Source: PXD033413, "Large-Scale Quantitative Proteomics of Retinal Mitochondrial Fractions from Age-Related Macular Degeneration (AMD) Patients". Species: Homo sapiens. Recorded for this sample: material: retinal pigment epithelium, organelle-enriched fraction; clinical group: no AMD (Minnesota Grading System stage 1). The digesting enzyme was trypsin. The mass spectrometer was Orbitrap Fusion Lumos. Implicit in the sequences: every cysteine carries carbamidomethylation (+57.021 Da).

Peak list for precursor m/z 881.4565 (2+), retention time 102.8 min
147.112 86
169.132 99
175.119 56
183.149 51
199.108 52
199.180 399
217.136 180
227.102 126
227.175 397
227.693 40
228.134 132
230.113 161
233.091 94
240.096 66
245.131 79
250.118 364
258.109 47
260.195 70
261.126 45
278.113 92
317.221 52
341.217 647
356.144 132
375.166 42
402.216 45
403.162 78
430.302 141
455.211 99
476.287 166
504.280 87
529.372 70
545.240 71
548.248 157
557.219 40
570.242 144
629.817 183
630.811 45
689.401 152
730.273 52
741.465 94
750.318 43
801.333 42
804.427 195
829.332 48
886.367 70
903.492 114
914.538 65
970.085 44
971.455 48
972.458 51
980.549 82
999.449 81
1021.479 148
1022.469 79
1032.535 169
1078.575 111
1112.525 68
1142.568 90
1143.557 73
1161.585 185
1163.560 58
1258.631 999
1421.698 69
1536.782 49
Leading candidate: LLNYPEEVDCVGLIK 99%
Modified residues: only the fixed ones
Formula: C79H128N18O25S
Calculated monoisotopic mass: 1760.9019 Da
Share of listed intensity explained: 67%
Backbone bonds with an ion: 12 of 14
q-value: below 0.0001
From protein: Centrosomal protein of 44 kDa (CEP44, Q9C0F1)
Observed mass: 1760.898 Da
Stretches of unproven order: G12-L13
Interpreted peaks:
y1	147.112
int PE-CO	199.108
a2	199.180
int PE	227.102
b2	227.175
int LN	228.134
int NY-CO	250.118
y2	260.195
int NY	278.113
b3	341.217
int PEE	356.144
int NYP	375.166
y4	430.302
int PEEV	455.211
a4	476.287
b4	504.280
y5	529.372
int PEEVD	570.242
y11^2	629.817
y6	689.401
int PEEVDC	730.273
y7	804.427
y8	903.492
y9	1032.535
y10-H2O	1143.557
y10	1161.585
y11	1258.631
y12	1421.698